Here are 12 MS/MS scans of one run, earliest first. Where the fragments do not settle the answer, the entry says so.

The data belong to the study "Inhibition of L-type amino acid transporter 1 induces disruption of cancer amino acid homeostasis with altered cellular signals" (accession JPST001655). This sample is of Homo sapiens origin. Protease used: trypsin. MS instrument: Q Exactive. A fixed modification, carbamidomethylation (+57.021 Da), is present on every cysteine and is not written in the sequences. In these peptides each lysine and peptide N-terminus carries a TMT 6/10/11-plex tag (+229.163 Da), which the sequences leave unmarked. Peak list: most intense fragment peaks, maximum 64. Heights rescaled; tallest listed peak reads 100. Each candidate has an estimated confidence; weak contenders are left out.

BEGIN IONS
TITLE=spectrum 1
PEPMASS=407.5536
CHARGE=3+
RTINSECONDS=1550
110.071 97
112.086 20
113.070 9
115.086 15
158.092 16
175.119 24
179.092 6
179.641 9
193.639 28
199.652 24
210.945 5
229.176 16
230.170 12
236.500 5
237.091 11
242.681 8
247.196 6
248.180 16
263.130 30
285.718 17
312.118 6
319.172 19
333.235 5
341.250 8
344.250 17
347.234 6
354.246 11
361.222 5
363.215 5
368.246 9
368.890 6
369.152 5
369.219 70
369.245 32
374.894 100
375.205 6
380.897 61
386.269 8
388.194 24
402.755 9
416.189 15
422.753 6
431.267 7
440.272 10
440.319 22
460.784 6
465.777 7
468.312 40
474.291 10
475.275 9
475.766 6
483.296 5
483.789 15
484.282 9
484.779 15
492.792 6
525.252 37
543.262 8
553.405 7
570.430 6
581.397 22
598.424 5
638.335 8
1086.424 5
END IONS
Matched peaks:
| m/z | ion |
|---|---|
| 110.071 | immonium H |
| 112.086 | immonium R-NH3 |
| 158.092 | y1-NH3 |
| 175.119 | y1 |
| 193.639 | b1++ |
| 230.170 | tag ion |
| 263.130 | y5-H3PO4++ |
| 312.118 | y5++ |
| 319.172 | y3 |
| 368.246 | b4++ |
| 374.894 | precursor-H3PO4+++ |
| 386.269 | b1 |
| 388.194 | y4-H3PO4 |
| 402.755 | b5-H3PO4++ |
| 431.267 | b6-H3PO4++ |
| 468.312 | b2-NH3 |
| 525.252 | y5-H3PO4 |
| 570.430 | a3 |
| 581.397 | b3-NH3 |
| 598.424 | b3 |
| 638.335 | y6-H3PO4 |
Putative IDs:
#1 RVLHS[Phospho]GSR, confident, 99%

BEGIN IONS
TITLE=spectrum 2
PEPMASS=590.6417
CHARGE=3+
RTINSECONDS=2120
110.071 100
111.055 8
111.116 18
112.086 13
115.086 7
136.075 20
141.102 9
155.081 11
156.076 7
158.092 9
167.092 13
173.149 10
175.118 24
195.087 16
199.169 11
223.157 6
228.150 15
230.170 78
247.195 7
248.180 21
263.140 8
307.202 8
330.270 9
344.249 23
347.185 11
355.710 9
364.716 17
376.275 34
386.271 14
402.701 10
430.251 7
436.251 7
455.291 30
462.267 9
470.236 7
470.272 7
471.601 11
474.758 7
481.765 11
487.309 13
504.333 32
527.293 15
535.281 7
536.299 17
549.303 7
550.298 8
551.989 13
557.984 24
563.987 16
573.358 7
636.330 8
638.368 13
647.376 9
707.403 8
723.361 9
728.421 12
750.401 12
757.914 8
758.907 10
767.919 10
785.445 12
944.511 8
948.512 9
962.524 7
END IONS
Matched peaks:
| m/z | ion |
|---|---|
| 110.071 | immonium H |
| 112.086 | immonium R-NH3 |
| 136.075 | immonium Y |
| 228.150 | b2-H3PO4++ |
| 230.170 | tag ion |
| 355.710 | y4-H2O++ |
| 364.716 | y4++ |
| 376.275 | y1 |
| 386.271 | b1 |
| 402.701 | b5-H2O++ |
| 455.291 | b2-H3PO4 |
| 474.758 | y6++ |
| 487.309 | y2-NH3 |
| 504.333 | y2 |
| 557.984 | precursor-H3PO4+++ |
| 573.358 | y3-H2O |
| 728.421 | y4 |
| 785.445 | y5 |
| 944.511 | b7-H3PO4 |
| 948.512 | y6 |
Putative IDs:
#1 RS[Phospho]PATYGHSQK, confident, 98%

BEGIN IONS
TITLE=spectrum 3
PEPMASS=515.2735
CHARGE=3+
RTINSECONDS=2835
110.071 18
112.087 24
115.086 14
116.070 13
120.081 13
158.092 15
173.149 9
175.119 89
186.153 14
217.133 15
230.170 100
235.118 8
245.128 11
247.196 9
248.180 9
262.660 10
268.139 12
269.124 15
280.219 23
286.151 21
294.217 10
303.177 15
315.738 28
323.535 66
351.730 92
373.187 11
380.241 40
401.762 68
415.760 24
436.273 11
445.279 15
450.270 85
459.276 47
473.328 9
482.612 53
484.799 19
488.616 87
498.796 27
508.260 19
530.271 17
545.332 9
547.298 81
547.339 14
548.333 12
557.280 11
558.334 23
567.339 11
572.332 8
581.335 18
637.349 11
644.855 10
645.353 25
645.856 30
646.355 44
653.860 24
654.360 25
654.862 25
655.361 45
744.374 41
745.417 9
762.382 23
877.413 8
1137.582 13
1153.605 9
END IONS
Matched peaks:
| m/z | ion |
|---|---|
| 112.087 | immonium R-NH3 |
| 120.081 | immonium F |
| 158.092 | y1-NH3 |
| 175.119 | y1 |
| 230.170 | tag ion |
| 286.151 | y2-NH3 |
| 294.217 | b1++ |
| 303.177 | y2 |
| 351.730 | b2++ |
| 373.187 | internal-PFQ |
| 380.241 | b3++ |
| 415.760 | b4++ |
| 450.270 | b5-H3PO4++ |
| 482.612 | precursor-H3PO4+++ |
| 498.796 | b6-H3PO4++ |
| 530.271 | y4-NH3 |
| 547.298 | y4 |
| 572.332 | b7-H3PO4++ |
| 744.374 | y7-H3PO4 |
Putative IDs:
#1 KDGAS[Phospho]PFQR, confident, 99%

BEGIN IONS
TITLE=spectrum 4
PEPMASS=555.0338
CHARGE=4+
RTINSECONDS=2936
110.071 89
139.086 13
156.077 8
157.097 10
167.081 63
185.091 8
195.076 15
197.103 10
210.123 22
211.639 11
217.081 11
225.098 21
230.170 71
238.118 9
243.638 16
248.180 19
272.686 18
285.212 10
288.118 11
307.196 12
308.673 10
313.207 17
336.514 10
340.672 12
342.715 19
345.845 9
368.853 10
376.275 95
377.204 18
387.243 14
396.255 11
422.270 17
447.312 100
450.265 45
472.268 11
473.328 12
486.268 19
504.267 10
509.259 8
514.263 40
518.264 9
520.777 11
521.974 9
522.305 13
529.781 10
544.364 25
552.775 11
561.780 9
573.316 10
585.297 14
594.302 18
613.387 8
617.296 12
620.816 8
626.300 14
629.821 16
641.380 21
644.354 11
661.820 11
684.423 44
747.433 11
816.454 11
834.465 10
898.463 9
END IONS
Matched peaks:
| m/z | ion |
|---|---|
| 110.071 | immonium H |
| 157.097 | internal-PS-CO |
| 167.081 | internal-PS-H2O |
| 185.091 | internal-PS |
| 197.103 | internal-SH-CO |
| 217.081 | internal-SE |
| 225.098 | internal-SH |
| 230.170 | tag ion |
| 272.686 | y3++ |
| 288.118 | internal-SEA |
| 307.196 | y4-H3PO4++ |
| 340.672 | b4-H2O++ |
| 342.715 | y5-H3PO4++ |
| 345.845 | b7+++ |
| 376.275 | y1 |
| 377.204 | b1 |
| 447.312 | y2 |
| 450.265 | b2-CH4SO |
| 486.268 | a2 |
| 509.259 | b7-H2O++ |
| 514.263 | b2 |
| 518.264 | b7++ |
| 544.364 | y3 |
| 552.775 | b8-H2O++ |
| 561.780 | b8++ |
| 613.387 | y4-H3PO4 |
| 617.296 | b9-H2O++ |
| 626.300 | b9++ |
| 661.820 | b10++ |
| 684.423 | y5-H3PO4 |
| 747.433 | b5-CH4SO |
| 834.465 | b6-CH4SO |
| 898.463 | b6 |
Putative IDs:
#1 M[Oxidation]HPSLSHSEALAS[Phospho]PAK, confident, 99%

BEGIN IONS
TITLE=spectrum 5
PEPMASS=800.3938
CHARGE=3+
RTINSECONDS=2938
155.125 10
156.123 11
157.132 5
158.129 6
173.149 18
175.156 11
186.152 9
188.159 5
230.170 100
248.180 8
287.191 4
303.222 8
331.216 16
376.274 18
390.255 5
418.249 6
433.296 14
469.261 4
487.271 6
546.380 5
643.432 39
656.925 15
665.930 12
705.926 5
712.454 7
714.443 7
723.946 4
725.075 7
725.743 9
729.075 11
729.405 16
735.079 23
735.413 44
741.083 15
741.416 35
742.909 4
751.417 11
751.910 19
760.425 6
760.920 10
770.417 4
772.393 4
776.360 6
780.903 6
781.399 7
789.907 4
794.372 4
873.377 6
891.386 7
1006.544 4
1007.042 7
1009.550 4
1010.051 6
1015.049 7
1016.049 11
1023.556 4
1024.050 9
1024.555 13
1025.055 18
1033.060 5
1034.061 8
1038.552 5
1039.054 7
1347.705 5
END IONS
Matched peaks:
| m/z | ion |
|---|---|
| 230.170 | tag ion |
| 303.222 | a1 |
| 331.216 | b1 |
| 376.274 | y1 |
| 390.255 | a2 |
| 418.249 | b2 |
| 433.296 | y2 |
| 487.271 | b3-H3PO4 |
| 546.380 | y3 |
| 643.432 | y4 |
| 656.925 | y8-H3PO4++ |
| 712.454 | y5-H3PO4 |
| 714.443 | y9-H3PO4++ |
| 776.360 | b6-H3PO4 |
| 891.386 | b7-H3PO4 |
Putative IDs:
#1 TSS[Phospho]SSDDSKRS[Phospho]PLGK, tentative, 40%
#2 TSSSS[Phospho]DDSKRS[Phospho]PLGK, doubtful, 20%
#3 TSSS[Phospho]SDDSKRS[Phospho]PLGK, doubtful, 15%
#4 TSS[Phospho]SSDDS[Phospho]KRSPLGK, doubtful, 5%
Too few site-determining ions to place the modification firmly.

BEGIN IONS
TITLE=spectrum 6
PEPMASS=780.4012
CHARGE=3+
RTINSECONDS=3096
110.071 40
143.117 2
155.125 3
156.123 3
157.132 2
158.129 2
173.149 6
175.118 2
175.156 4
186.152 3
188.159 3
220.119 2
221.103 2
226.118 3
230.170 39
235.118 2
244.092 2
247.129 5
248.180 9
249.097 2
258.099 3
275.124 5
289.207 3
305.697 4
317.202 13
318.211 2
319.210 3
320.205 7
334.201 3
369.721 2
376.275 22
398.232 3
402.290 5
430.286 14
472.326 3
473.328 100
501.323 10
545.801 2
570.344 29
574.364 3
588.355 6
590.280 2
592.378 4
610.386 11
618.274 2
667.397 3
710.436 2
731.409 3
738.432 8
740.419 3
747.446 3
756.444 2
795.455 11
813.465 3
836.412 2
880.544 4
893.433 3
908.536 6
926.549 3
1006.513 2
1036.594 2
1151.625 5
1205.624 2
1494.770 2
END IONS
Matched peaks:
| m/z | ion |
|---|---|
| 110.071 | immonium H |
| 226.118 | internal-PAG |
| 230.170 | tag ion |
| 235.118 | internal-HP |
| 244.092 | internal-QD |
| 247.129 | internal-HH-CO |
| 275.124 | internal-HH |
| 289.207 | a1 |
| 305.697 | y3++ |
| 317.202 | b1 |
| 376.275 | y1 |
| 402.290 | a2 |
| 430.286 | b2 |
| 473.328 | y2 |
| 501.323 | b3 |
| 545.801 | y8++ |
| 570.344 | b4-H3PO4 |
| 592.378 | y3-H2O |
| 610.386 | y3 |
| 667.397 | b5-H3PO4 |
| 738.432 | b6-H3PO4 |
| 747.446 | y4 |
| 795.455 | b7-H3PO4 |
| 836.412 | b6 |
| 893.433 | b7 |
| 908.536 | b8-H3PO4 |
| 1006.513 | b8 |
| 1036.594 | b9-H3PO4 |
| 1151.625 | b10-H3PO4 |
| 1205.624 | y9 |
| 1494.770 | b14-H3PO4 |
Putative IDs:
#1 SLAS[Phospho]PAGLQDGSAQHHPK, confident, 99%

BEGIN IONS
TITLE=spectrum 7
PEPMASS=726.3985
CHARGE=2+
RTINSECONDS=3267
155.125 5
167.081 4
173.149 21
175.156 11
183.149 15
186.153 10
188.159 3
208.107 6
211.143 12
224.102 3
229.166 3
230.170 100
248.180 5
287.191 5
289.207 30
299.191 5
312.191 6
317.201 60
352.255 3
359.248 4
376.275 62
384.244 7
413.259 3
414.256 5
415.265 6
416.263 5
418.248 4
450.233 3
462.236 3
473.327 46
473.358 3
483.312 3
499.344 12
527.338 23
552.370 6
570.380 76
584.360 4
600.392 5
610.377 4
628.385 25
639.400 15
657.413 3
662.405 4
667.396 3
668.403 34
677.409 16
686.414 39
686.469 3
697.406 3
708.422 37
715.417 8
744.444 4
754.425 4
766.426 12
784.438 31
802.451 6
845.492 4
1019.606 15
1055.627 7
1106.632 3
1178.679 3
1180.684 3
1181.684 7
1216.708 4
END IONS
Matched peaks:
| m/z | ion |
|---|---|
| 183.149 | internal-PI-CO |
| 211.143 | internal-PI |
| 230.170 | tag ion |
| 289.207 | a1 |
| 312.191 | internal-PIT |
| 317.201 | b1 |
| 359.248 | y1-NH3 |
| 376.275 | y1 |
| 414.256 | b2 |
| 473.327 | y2 |
| 499.344 | a3 |
| 527.338 | b3 |
| 552.370 | y3-H2O |
| 570.380 | y3 |
| 600.392 | a4 |
| 610.377 | b4-H2O |
| 628.385 | b4 |
| 639.400 | y4-H3PO4 |
| 677.409 | precursor-H3PO4++ |
| 697.406 | b5-H2O |
| 715.417 | b5 |
| 784.438 | b6-H3PO4 |
Putative IDs:
#1 SPITSS[Phospho]PPK, fairly confident, 95%

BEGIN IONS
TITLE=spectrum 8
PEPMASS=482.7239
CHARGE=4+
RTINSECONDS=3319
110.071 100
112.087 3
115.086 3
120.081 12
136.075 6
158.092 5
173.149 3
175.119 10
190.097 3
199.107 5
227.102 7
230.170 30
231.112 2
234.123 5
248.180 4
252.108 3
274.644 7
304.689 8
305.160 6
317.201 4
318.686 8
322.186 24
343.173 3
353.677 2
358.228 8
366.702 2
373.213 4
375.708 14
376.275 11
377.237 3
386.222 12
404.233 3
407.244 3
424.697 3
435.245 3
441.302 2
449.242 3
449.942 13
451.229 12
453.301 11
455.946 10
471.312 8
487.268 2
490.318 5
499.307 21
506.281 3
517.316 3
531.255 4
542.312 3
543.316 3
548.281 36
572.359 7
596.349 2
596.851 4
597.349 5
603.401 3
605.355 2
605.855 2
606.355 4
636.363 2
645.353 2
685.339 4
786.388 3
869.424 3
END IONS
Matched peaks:
| m/z | ion |
|---|---|
| 110.071 | immonium H |
| 112.087 | immonium R-NH3 |
| 120.081 | immonium F |
| 158.092 | y1-NH3 |
| 175.119 | y1 |
| 199.107 | internal-PE-CO |
| 227.102 | internal-PE |
| 230.170 | tag ion |
| 252.108 | internal-HN |
| 274.644 | y4++ |
| 305.160 | y2-NH3 |
| 317.201 | b1 |
| 318.686 | b4-H3PO4++ |
| 322.186 | y2 |
| 343.173 | y5++ |
| 375.708 | b5-H3PO4++ |
| 386.222 | b2-H3PO4 |
| 424.697 | b5++ |
| 449.242 | b6-H3PO4++ |
| 451.229 | y3 |
| 499.307 | b3-H3PO4 |
| 531.255 | y4-NH3 |
| 548.281 | y4 |
| 636.363 | b4-H3PO4 |
| 685.339 | y5 |
| 786.388 | y6 |
| 869.424 | y7-CH4SO |
Putative IDs:
#1 SS[Phospho]IHNFM[Oxidation]THPEFR, fairly confident, 90%
#2 S[Phospho]SIHNFM[Oxidation]THPEFR, doubtful, 10%
Too few site-determining ions to place the modification firmly.

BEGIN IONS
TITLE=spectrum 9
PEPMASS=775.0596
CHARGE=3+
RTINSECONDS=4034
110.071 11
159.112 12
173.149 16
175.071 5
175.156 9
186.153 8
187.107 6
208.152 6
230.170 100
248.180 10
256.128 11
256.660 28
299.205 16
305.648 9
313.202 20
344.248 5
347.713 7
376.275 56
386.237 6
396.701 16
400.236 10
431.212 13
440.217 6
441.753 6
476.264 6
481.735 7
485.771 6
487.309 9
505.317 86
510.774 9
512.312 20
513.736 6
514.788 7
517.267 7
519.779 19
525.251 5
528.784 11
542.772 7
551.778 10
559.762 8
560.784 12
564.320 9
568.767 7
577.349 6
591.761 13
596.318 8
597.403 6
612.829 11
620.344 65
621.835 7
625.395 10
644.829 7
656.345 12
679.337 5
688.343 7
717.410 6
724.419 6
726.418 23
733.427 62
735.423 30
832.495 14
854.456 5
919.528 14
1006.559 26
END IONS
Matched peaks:
| m/z | ion |
|---|---|
| 159.112 | internal-SV-CO |
| 175.071 | internal-SS |
| 187.107 | internal-SV |
| 230.170 | tag ion |
| 256.660 | b3-H3PO4++ |
| 305.648 | b3++ |
| 313.202 | b4-H3PO4++ |
| 376.275 | y1 |
| 396.701 | b5-H2O++ |
| 400.236 | b6-H3PO4++ |
| 440.217 | b6-H2O++ |
| 487.309 | y2-H2O |
| 505.317 | y2 |
| 512.312 | b3-H3PO4 |
| 513.736 | b7-H2O++ |
| 517.267 | b8-H3PO4++ |
| 560.784 | b9-H3PO4++ |
| 620.344 | y3 |
| 625.395 | b4-H3PO4 |
| 733.427 | y4 |
| 832.495 | y5 |
| 919.528 | y6 |
| 1006.559 | y7 |
Putative IDs:
#1 RGS[Phospho]ISSM[Oxidation]SSVSSVLDEK, confident, 99%

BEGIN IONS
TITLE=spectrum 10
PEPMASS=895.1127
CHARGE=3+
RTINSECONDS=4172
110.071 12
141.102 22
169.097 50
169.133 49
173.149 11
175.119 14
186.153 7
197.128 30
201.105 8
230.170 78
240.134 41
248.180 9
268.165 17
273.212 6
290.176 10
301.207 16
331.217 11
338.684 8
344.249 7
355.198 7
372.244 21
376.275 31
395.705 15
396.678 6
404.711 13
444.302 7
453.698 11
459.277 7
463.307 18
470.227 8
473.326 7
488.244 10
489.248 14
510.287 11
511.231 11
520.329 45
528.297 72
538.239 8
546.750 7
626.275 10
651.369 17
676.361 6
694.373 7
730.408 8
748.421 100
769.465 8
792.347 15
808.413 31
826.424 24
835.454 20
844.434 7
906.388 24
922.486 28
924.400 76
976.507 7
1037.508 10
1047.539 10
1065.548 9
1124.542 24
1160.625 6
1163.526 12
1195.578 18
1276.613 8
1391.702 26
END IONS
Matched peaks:
| m/z | ion |
|---|---|
| 141.102 | internal-PA-CO |
| 169.097 | internal-PA |
| 230.170 | tag ion |
| 240.134 | internal-PAA |
| 273.212 | a1 |
| 301.207 | b1 |
| 344.249 | a2 |
| 372.244 | b2 |
| 376.275 | y1 |
| 459.277 | b3 |
| 463.307 | y2 |
| 520.329 | y3 |
| 528.297 | b4-H3PO4 |
| 626.275 | b4 |
| 651.369 | y4 |
| 730.408 | y5-H2O |
| 748.421 | y5 |
| 792.347 | b6-H2O |
| 826.424 | b7-H3PO4 |
| 835.454 | y6 |
| 906.388 | b7-H2O |
| 922.486 | y7 |
| 924.400 | b7 |
| 1037.508 | y8 |
| 1065.548 | b10-H3PO4 |
| 1124.542 | y9 |
| 1163.526 | b10 |
| 1195.578 | y10 |
| 1276.613 | b11 |
Putative IDs:
#1 AASS[Phospho]PSNPAALP[Oxidation]VASDSSPMGSK, fairly confident, 90%

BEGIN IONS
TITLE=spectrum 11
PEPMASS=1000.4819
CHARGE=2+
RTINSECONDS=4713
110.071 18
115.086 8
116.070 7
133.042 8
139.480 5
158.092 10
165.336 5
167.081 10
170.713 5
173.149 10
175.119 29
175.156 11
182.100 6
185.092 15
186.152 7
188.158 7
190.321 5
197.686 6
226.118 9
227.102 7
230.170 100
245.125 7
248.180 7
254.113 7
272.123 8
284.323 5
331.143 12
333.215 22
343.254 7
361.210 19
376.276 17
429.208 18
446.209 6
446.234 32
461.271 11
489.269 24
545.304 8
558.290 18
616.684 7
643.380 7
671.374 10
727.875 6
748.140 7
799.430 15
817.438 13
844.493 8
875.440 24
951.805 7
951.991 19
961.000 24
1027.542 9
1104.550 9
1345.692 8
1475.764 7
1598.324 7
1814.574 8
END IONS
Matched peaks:
| m/z | ion |
|---|---|
| 133.042 | immonium C(cam) |
| 158.092 | y1-NH3 |
| 175.119 | y1 |
| 230.170 | tag ion |
| 245.125 | y2-NH3 |
| 254.113 | internal-PSS-H2O |
| 272.123 | internal-PSS |
| 331.143 | internal-CVA |
| 333.215 | a1 |
| 361.210 | b1 |
| 429.208 | y4-NH3 |
| 446.234 | y4 |
| 461.271 | a2 |
| 489.269 | b2 |
| 545.304 | y5 |
| 558.290 | b3-H3PO4 |
| 671.374 | b4-H3PO4 |
| 799.430 | b5-H3PO4 |
| 875.440 | y8 |
| 1027.542 | b7-H3PO4 |
Putative IDs:
#1 MQS[Phospho]LQLDCVAVPSSR, confident, 99%

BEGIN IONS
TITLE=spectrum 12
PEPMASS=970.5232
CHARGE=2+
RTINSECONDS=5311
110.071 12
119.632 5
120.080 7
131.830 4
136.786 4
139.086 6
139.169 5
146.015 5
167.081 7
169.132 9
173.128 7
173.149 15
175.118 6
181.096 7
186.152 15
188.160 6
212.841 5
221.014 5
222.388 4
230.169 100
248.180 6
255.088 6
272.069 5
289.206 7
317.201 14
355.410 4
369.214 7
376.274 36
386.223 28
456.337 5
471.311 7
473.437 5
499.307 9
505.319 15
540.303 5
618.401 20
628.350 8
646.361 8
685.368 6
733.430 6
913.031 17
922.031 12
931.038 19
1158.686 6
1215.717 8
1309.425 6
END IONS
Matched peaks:
| m/z | ion |
|---|---|
| 230.169 | tag ion |
| 289.206 | a1 |
| 317.201 | b1 |
| 369.214 | internal-GPTI |
| 376.274 | y1 |
| 386.223 | b2-H3PO4 |
| 499.307 | b3-H3PO4 |
| 505.319 | y2 |
| 540.303 | internal-PTILD |
| 618.401 | y3 |
| 628.350 | b4-H3PO4 |
| 685.368 | b5-H3PO4 |
| 733.430 | y4 |
Putative IDs:
#1 SS[Phospho]LEGPTILDIEK, fairly confident, 90%
#2 SSLEGPT[Phospho]ILDIEK, doubtful, 5%
Too few site-determining ions to place the modification firmly.